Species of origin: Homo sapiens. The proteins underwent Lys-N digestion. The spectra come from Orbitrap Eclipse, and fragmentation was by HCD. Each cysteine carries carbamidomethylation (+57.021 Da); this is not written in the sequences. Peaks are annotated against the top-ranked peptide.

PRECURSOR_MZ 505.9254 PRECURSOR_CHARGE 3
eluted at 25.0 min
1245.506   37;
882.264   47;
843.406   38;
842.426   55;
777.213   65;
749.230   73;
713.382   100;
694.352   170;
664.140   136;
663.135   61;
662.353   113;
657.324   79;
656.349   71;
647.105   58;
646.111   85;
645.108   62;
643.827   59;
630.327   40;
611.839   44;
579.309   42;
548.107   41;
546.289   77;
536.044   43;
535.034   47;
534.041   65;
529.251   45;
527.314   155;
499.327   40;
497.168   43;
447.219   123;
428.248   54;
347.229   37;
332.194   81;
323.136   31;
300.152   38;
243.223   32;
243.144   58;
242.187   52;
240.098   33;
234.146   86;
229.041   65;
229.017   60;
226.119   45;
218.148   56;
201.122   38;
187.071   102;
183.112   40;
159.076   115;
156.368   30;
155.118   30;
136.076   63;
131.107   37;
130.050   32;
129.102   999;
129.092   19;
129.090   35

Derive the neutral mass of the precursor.
Mass (neutral) 1514.754 Da, computed as (m/z − 1.00728) × 3.

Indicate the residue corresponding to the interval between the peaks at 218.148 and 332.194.
The spacing comes out at 114.046. That corresponds to asparagine (N), residue mass 114.043.

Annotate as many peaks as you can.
{"y2-NH3": 201.122, "y2": 218.148, "internal-VAE": 300.152, "y3": 332.194, "b4": 428.248, "y4": 447.219, "a5": 499.327, "b5": 527.314, "y5": 546.289, "b6": 656.349, "y6-NH3": 657.324, "y13++": 694.352, "b7": 713.382, "b8": 842.426}

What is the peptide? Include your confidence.
KVAEVEGEQVDNKA (confident)

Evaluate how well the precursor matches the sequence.
Calculation gives m/z 505.9265, hence an error of -2.2 ppm.

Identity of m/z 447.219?
What appears at m/z 447.219 is y4, namely the last 4 residues (DNKA), charge 1+.

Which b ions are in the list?
b4, b5, b6, b7 and b8.